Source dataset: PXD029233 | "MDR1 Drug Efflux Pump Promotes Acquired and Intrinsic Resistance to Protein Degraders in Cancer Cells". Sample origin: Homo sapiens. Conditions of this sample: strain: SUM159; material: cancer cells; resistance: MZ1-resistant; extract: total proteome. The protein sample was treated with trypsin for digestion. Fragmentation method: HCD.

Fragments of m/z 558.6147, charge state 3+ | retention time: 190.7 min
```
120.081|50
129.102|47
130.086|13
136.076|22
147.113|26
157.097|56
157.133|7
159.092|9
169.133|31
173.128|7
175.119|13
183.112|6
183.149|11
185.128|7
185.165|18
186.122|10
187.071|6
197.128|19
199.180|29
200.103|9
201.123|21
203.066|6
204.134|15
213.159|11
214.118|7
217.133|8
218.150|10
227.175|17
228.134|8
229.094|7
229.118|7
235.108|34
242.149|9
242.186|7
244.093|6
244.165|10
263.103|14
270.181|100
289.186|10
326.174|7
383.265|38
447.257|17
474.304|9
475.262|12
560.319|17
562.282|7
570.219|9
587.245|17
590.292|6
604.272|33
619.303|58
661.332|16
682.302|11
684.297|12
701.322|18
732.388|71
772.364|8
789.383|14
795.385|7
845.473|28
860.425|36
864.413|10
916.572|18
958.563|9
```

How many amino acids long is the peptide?
Its length is 15 residues.

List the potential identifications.
N(deam)FINNPLAQADWAAK - 0.95

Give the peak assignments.
* 120.081 = Imm-F
* 129.102 = y1-H2O
* 130.086 = y1-NH3
* 147.113 = y1
* 159.092 = Imm-W
* 201.123 = y2-NH3
* 218.150 = y2
* 235.108 = a2
* 263.103 = b2
* 289.186 = y3
* 475.262 = y4
* 587.245 = b5-NH3
* 590.292 = y5
* 604.272 = b5
* 661.332 = y6
* 684.297 = b6-NH3
* 701.322 = b6
* 772.364 = y7-NH3
* 789.383 = y7
* 860.425 = y8